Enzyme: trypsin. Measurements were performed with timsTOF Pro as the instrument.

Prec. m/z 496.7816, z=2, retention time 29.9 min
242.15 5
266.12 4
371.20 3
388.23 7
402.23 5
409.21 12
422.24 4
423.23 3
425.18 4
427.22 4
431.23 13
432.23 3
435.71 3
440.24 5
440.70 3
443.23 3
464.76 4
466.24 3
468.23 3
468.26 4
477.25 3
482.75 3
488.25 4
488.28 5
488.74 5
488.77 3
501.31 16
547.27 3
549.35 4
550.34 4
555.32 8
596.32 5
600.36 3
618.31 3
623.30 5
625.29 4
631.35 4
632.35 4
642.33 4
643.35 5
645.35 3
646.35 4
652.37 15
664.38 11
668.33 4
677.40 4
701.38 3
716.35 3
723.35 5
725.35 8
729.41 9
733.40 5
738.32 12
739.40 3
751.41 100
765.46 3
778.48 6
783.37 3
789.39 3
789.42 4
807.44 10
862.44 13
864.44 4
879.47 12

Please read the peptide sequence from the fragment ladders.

From precursor m/z 496.7816 and charge 2+, the neutral mass comes to 991.549 Da.

The y-ion series, read from the C-terminus, with a start of 19.018 (water plus a proton):
y ion 388.23: +369.21 = an unread stretch
y ion 501.31: +113.08 = L/I
y ion 664.38: +163.07 = Y
y ion 751.41: +87.03 = S
y ion 879.47: +128.06 = Q
How far from the last y ion to MH+? 113.09 = L/I

The steps fix LQSYL<369.21>, where a mass stands for residues that they leave open. Any L could be I.

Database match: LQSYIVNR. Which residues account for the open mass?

The gap of 369.21 is VNR, calculated 369.212.
The peptide's calculated mass is 991.545 Da.

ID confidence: very high
Ion assignments:
* 388.23 = y3+
* 501.31 = y4+
* 664.38 = y5+
* 751.41 = y6+
* 879.47 = y7+
* 440.24 = y7++
* 242.15 = b2+
* 371.20 = y3-NH3+
* 733.40 = y6-H2O+
* 862.44 = y7-NH3+
* 431.23 = y7-H2O++